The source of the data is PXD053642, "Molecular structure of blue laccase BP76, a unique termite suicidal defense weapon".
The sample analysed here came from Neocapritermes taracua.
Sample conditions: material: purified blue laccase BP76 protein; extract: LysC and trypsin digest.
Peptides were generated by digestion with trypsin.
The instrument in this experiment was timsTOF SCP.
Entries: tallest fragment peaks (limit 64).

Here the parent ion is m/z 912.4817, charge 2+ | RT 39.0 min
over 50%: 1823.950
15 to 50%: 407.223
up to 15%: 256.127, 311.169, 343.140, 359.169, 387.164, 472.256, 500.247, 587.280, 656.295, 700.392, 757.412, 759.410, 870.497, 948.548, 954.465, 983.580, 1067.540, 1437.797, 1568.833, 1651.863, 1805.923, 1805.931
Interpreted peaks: 407.223: y3, 700.392: y6, 757.412: y7, 870.497: y8, 983.580: y9, 1437.797: y14, 1568.833: y15, 256.127: b3, 387.164: b4, 500.247: b5, 587.280: b6, 656.295: b7, 954.465: b10, 1067.540: b11, 1651.863: y16-H2O, 359.169: a4, 1823.950: parent
Call: GPTMLSS(-18.01)GQLIGPPVPYK
Probability correct: 80%
Also possible: GPTMLS(-18.01)SGQLIGPPVPYK (5%)